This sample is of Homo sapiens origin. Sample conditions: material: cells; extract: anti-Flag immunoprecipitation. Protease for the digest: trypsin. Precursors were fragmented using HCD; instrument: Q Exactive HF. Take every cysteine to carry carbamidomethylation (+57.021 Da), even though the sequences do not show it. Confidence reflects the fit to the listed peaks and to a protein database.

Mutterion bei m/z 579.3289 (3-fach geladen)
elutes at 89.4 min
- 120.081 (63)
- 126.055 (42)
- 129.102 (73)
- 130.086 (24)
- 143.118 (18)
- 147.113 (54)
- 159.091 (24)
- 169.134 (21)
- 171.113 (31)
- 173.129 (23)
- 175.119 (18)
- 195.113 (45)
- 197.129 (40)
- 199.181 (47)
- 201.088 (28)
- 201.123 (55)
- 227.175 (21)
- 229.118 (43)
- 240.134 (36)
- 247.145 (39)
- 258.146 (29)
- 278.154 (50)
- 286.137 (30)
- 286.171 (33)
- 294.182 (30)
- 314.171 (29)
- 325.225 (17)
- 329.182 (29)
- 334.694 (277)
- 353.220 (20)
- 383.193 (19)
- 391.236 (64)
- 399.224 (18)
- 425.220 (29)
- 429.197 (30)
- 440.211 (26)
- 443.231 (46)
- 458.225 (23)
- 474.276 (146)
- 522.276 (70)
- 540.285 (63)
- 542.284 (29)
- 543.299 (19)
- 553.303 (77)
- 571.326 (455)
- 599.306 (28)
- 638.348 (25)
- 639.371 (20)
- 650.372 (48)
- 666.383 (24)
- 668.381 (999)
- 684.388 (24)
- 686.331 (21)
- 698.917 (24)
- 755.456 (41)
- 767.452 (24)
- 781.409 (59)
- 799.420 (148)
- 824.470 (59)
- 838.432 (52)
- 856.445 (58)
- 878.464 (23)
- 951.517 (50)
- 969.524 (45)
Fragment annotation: y1 +K (147.11), y2 +M (278.15), y4 +PV (474.28), y5 +P (571.33), y5++ (286.17), y6 +P (668.38), y6++ (334.69), y7 +V (767.45), y8 +G (824.47), b2 +LG (171.11), b3 +S (258.15), b7 (684.39), b8 +D (799.42), b10 +LG (969.52), y1-H2O (129.10), y1-NH3 (130.09), b3-H2O (240.13), b4-H2O (353.22), b6-H2O (553.30), b7-H2O (666.38), b8-H2O (781.41), b10-H2O (951.52), a2 (143.12), int VP-CO (169.13), int SI-CO (173.13), int PP (195.11), int VP (197.13), int AE (201.09), int SI (201.12), int ID (229.12), int VPP (294.18), int IAE (314.17), int GSIA (329.18), int VPPP (391.24), int IDLG (399.22), int PPVM (425.22), int AEID (429.20), int PPPVM (522.28)
Candidates, best first:
1. LGSIAEIDLGVPPPVMK, very strong, 99%
Calculated monoisotopic mass: 1734.9590 Da
Error: +3.4 ppm
Intensity explained: 79%
Cleavages seen: 11 of 16
Source protein: Serrate RNA effector molecule homolog (SRRT, Q9BXP5)
Position in protein: 134-150
Organism: Homo sapiens
Observed mass: 1734.965 Da
Residues whose order the peaks leave open: L1-G2, I4-I7, P14-V15